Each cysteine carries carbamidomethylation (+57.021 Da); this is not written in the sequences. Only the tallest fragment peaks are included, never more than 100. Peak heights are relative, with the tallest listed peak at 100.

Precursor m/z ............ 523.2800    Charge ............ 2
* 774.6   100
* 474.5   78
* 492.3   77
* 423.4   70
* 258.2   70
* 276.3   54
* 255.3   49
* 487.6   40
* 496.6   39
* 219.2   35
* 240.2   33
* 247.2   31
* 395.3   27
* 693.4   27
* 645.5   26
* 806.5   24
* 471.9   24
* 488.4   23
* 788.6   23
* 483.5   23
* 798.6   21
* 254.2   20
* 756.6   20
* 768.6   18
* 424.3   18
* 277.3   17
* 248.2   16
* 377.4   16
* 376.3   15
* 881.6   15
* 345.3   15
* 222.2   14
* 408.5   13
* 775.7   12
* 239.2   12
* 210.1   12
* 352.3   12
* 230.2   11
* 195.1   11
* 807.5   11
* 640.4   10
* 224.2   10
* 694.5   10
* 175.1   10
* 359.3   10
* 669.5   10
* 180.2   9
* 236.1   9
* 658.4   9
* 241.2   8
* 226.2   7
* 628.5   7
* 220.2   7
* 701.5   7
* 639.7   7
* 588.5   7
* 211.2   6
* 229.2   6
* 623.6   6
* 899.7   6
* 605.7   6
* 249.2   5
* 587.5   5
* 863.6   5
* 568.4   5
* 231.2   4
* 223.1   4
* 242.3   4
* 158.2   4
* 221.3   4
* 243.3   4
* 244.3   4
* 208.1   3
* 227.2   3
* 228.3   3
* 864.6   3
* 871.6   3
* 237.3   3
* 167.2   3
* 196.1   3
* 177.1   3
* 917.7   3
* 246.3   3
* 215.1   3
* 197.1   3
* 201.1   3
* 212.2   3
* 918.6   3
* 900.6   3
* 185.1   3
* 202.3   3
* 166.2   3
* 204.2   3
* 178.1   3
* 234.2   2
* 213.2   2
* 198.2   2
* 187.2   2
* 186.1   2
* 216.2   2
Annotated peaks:
587.5 → y5
788.6 → y7
258.2 → b2
588.5 → b5
798.6 → b7
240.2 → b2-H2O
881.6 → b8-H2O
345.3 → b3 or y3
Candidate: EKSNEIPTK [90%]
PTMs: none; Calculated mass: 1044.5451 Da; Precursor error: +0.3 ppm; Backbone bonds with an ion: 4 of 8; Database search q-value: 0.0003; Observed mass: 1044.545 Da

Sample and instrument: Sample: Homo sapiens. Sample details: strain: MDA-MB-231; material: cells; extract: avidin pulldown of biotinylated proteins. Digestion was done with trypsin. Data acquired on LTQ Orbitrap Velos. Fragment masses are of low resolution, good to about 0.5 m/z.